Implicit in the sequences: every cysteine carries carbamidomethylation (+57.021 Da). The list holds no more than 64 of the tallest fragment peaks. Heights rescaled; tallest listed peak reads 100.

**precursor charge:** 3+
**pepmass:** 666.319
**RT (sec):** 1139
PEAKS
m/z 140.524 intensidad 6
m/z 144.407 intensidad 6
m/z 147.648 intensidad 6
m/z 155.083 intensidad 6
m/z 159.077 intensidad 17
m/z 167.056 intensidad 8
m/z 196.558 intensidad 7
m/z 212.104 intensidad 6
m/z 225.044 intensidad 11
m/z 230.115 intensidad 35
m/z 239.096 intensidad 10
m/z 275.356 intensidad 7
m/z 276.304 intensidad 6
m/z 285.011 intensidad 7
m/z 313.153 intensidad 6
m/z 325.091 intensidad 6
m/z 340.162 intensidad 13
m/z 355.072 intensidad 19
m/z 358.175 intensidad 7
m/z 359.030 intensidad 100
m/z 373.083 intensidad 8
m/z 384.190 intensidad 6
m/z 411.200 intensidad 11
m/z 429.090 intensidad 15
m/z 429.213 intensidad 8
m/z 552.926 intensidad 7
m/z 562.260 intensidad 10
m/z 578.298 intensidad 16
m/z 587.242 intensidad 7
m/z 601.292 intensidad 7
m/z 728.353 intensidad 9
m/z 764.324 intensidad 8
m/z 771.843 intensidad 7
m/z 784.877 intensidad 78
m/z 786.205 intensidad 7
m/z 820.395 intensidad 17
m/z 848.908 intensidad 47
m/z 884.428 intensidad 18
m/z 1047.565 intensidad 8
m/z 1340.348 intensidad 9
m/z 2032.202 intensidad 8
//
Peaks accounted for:
b2: 159.077
b3-18: 212.104
b3: 230.115
internal-AGAP[Oxidation]: 313.153
b5-18: 340.162
b5: 358.175
b6-18: 411.200
b6: 429.213
y12(2+): 578.298
y15(2+): 728.353
y16(2+): 784.877
y17(2+): 820.395
y18(2+): 848.908
y19(2+): 884.428
Hits: {"TGAAGAP[Oxidation]GQDGRP[Oxidation]GP[Oxidation]P[Oxidation]GSVGAR": "40%"}
Precursor neutral mass: 1995.935 Da

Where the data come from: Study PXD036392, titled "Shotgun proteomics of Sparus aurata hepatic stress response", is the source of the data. The sample comes from Sparus aurata. Sample details: material: liver; trial: overcrowding; time: 54 days. The peptides result from digestion with trypsin. Note that the instrument was Q Exactive.